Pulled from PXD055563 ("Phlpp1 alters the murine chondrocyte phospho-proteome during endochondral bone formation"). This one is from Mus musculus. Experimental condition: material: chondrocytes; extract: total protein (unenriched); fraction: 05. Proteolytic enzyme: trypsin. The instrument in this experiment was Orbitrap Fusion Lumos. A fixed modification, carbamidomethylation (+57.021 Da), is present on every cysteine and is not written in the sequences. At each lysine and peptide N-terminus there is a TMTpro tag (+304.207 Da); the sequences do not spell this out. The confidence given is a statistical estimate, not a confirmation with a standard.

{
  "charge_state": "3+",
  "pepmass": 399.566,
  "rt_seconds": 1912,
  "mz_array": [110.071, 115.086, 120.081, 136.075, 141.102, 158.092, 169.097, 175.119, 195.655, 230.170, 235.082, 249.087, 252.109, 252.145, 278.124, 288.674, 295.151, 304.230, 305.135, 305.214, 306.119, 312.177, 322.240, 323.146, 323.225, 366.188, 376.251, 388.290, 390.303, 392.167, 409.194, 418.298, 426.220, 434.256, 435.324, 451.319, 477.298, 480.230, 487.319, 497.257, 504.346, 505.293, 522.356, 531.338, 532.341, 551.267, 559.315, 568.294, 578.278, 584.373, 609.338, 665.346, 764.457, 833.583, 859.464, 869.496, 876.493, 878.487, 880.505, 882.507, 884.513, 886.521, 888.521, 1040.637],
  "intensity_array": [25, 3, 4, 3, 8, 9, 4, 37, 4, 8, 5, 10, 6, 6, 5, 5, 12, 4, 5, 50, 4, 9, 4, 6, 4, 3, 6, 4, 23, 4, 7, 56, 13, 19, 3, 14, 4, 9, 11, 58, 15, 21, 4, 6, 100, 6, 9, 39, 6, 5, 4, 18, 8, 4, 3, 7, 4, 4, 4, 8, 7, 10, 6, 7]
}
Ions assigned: 532.341 -> b2, 497.257 -> y4, 418.298 -> b1, 305.214 -> whole tag, 568.294 -> y5, 175.119 -> y1, 110.071 -> imm H, 390.303 -> a1, 665.346 -> y6, 504.346 -> a2, 426.220 -> y3, 295.151 -> y2-NH3, 312.177 -> y2, 158.092 -> y1-NH3, 480.230 -> y4-NH3, 141.102 -> int. PA-CO, 409.194 -> y3-NH3, 551.267 -> y5-NH3, 252.109 -> int. NH, 323.146 -> int. ANH, 169.097 -> int. PA
Putative peptide: LNPAANHR (firm, 99%)
Chemical formula: C45[13C]7H86N16[15N]2O14; Calculated mass: 1195.6746 Da; Matched intensity: 65%; Organism: Mus musculus; Order not fixed by the main ion series: none